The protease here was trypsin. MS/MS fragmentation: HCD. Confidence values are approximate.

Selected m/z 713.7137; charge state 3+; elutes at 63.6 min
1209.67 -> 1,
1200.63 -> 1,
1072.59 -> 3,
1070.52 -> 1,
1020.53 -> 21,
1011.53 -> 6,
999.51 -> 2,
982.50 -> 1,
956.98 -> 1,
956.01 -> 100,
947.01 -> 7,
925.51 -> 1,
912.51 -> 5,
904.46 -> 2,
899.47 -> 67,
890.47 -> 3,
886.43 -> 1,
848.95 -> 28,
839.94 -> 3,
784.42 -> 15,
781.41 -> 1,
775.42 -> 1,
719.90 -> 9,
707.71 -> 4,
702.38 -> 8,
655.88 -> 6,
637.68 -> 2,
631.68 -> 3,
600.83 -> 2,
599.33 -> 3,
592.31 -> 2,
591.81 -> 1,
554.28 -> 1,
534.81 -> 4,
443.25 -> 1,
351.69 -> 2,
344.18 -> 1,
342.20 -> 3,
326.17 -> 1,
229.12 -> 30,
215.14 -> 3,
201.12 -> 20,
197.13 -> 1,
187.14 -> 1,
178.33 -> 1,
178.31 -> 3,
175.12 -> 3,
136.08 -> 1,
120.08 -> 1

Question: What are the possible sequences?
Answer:
* VELTEEQLERPIPSLTER [99%]

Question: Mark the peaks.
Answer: 175.12 y1, 187.14 LT-CO internal, 197.13 LT-H2O internal, 201.12 a2, 215.14 LT internal, 229.12 b2, 326.17 ELT-H2O internal, 342.20 b3, 344.18 ELT internal, 351.69 y6++, 443.25 b4, 534.81 y9++, 554.28 b5-H2O, 599.33 y10++, 637.68 y16+++, 655.88 y11++, 702.38 y6, 707.71 p-H2O+++, 719.90 y12++, 775.42 y13-H2O++, 784.42 y13++, 839.94 y14-H2O++, 848.95 y14++, 890.47 y15-H2O++, 899.47 y15++, 912.51 y8, 947.01 y16-H2O++, 956.01 y16++, 1011.53 y17-H2O++, 1020.53 y17++